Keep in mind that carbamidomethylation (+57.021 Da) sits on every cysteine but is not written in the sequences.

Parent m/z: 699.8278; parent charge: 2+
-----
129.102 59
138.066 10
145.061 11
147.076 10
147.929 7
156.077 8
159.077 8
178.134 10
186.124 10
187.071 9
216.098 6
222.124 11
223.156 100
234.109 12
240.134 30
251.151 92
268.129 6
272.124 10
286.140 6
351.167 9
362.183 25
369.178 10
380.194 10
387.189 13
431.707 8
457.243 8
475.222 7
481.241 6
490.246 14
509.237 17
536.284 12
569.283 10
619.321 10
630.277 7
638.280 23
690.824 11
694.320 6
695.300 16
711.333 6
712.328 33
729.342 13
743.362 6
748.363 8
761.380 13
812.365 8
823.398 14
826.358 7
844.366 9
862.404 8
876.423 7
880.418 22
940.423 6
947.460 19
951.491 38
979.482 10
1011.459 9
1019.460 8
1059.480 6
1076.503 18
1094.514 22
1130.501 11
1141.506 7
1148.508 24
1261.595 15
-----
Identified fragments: y2 +GA = 147.076, y3 +S = 234.109, y9 = 761.380, y11 +EE = 1019.460, y12 +E = 1148.508, y13 +L = 1261.595, b2 +HL = 251.151, b3 +E = 380.194, b4 +E = 509.237, b5 +E = 638.280, b6 +G = 695.300, b7 +K = 823.398, b8 +G = 880.418, b9 +V = 979.482, b9^2 = 490.246, b10 +D = 1094.514, y3-18 = 216.098, y12-18 = 1130.501, b3-18 = 362.183, b8-18 = 862.404, b8-18^2 = 431.707, b9-18^2 = 481.241, b10-18 = 1076.503, a2 = 223.156, a9 = 951.491, precursor-18^2 = 690.824, int SG = 145.061, int AS = 159.077, int GK = 186.124, int EG = 187.071, int GVD = 272.124, int VDA = 286.140
Proposed peptides:
1) HLEEEGKGVDASGA - 99%
Modified residues: none | Molecular formula: C57H91N17O24 | Calculated monoisotopic mass: 1397.6423 Da | Share of listed intensity explained: 62% | Cleavages seen: 12 of 13 | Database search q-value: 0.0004 | Organism: Caenorhabditis elegans | Measured neutral mass: 1397.641 Da

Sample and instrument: Derived from Caenorhabditis elegans. Digestion: chymotrypsin.